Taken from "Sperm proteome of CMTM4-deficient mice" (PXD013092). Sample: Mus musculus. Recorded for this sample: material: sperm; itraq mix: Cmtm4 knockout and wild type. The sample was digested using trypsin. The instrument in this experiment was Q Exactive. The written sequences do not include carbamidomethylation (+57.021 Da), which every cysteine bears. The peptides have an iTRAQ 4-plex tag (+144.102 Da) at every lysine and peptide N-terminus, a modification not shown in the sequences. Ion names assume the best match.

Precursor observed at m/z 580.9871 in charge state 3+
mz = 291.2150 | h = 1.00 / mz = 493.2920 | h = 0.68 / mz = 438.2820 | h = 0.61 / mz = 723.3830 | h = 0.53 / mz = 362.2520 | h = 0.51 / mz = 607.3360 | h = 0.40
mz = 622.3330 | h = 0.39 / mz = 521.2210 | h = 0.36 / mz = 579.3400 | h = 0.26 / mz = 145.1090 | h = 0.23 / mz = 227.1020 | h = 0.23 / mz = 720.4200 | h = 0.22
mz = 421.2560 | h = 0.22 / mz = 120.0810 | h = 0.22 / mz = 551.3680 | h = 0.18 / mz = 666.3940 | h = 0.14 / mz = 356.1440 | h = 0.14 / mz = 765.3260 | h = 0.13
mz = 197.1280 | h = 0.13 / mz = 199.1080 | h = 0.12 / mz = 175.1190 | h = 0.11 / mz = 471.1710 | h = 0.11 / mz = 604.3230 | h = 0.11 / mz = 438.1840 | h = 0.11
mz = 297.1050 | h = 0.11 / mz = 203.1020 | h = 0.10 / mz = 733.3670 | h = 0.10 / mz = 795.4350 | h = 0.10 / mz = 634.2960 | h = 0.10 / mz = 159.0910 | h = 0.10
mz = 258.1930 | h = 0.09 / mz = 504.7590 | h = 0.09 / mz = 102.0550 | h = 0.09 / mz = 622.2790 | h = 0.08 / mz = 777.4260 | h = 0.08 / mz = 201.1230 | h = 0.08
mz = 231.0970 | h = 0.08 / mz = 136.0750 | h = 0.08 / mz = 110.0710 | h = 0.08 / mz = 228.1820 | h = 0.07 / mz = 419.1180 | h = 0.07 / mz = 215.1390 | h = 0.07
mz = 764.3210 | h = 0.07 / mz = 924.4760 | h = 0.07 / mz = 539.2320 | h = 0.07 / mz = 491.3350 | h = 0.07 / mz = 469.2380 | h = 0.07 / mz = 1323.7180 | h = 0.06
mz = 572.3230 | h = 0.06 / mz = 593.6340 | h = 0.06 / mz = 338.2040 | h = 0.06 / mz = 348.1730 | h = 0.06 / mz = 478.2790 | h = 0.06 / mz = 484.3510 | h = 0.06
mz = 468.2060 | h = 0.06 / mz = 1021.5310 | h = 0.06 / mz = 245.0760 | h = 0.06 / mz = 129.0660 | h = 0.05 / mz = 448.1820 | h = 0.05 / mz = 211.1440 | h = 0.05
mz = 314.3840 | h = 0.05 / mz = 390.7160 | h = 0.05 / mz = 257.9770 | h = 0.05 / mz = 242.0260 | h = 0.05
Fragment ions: 102.06 imm E | 120.08 imm F | 136.08 imm Y | 145.11 whole tag | 159.09 imm W | 258.19 b(1) | 291.22 y(1) | 356.14 PEE internal | 421.26 b(2) | 438.28 y(2) | 471.17 PEED internal | 551.37 y(3) | 579.34 a(3) | 607.34 b(3) | 666.39 y(4) | 720.42 b(4) | 777.43 y(5)-18 | 795.44 y(5) | 924.48 y(6) | 1021.53 y(7)
Best hit: IYWLPEEDLFK (prob. 99%)
Modifications: only the fixed ones | Formula: C80[13C]6H125N15[15N]2O21 | Precursor error: +1.0 ppm | Share of listed intensity explained: 44% | Bonds covered: 10 of 10 | Source protein: Uncharacterized protein C10orf120 homolog (Q8CDT9) | Organism: Mus musculus | Order taken from the database: none